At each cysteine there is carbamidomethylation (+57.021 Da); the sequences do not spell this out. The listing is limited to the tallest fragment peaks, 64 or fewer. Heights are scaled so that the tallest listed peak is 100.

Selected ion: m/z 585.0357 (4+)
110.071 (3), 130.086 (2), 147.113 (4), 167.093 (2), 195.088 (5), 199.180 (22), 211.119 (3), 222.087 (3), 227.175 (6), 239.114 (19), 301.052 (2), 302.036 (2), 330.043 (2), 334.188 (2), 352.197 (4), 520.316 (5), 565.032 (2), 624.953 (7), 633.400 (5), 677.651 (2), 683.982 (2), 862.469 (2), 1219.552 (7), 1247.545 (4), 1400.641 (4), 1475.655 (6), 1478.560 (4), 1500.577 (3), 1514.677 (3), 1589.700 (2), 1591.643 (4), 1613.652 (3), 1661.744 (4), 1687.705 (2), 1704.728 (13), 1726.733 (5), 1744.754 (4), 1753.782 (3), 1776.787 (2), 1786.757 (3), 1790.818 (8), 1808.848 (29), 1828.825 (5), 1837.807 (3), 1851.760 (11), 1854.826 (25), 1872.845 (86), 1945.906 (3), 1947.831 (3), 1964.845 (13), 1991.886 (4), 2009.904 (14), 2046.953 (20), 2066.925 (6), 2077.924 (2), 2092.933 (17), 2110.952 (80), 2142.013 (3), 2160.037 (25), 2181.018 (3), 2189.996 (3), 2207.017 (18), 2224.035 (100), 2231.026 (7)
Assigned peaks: 147.113 y_1 | 520.316 y_4 | 633.400 y_5 | 862.469 y_7 | 1400.641 y_12 | 1514.677 y_13 | 1661.744 y_14 | 1872.845 y_16 | 2009.904 y_17 | 2110.952 y_18 | 2224.035 y_19 | 227.175 b_2 | 1475.655 b_13 | 1589.700 b_14 | 1704.728 b_15 | 1964.845 b_17 | 2077.924 b_18 | 130.086 y_1-17 | 1808.848 y_16-64 | 1854.826 y_16-18 | 1945.906 y_17-64 | 1991.886 y_17-18 | 2046.953 y_18-64 | 2092.933 y_18-18 | 2160.037 y_19-64 | 2207.017 y_19-17 | 1687.705 b_15-17 | 1947.831 b_17-17 | 199.180 a_2 | 211.119 internal-TH-28 | 239.114 internal-TH | 334.188 internal-ITH-18 | 352.197 internal-ITH | 110.071 immonium H
Assignment: IITHPNFNGNTLDNDIM[+15.9949]LIK + a calcium ion in place of two protons (+37.947 Da) (site open) (0.90)
Observed mass: 2336.114 Da

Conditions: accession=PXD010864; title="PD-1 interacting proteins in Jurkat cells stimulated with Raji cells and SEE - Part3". Taxonomy: Homo sapiens. Affinity purification-mass spectrometry of Twin-Strep-tagged PD-1 expressed in Jurkat T cells to define the PD-1 interactome after contact with Raji B cells, with or without PD-L1 and the superantigen SEE. Cells were lysed before or 2 and 5 min after contact, with untagged PD-1 Jurkat cells as specificity controls, in three biological replicates. The runs here are peak lists from data-dependent runs used for spectral library building. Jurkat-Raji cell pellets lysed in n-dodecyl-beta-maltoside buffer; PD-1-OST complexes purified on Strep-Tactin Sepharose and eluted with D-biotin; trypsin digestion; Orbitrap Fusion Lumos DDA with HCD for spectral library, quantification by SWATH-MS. Sample conditions: strain: Jurkat T cells with Raji B cells; material: cell lysate; extract: Strep-Tactin affinity purification of PD-1 complexes. Protease for the digest: trypsin. Measured on Orbitrap Fusion Lumos. Processing: isotope clusters collapsed and converted to charge 1; other peaks left as measured.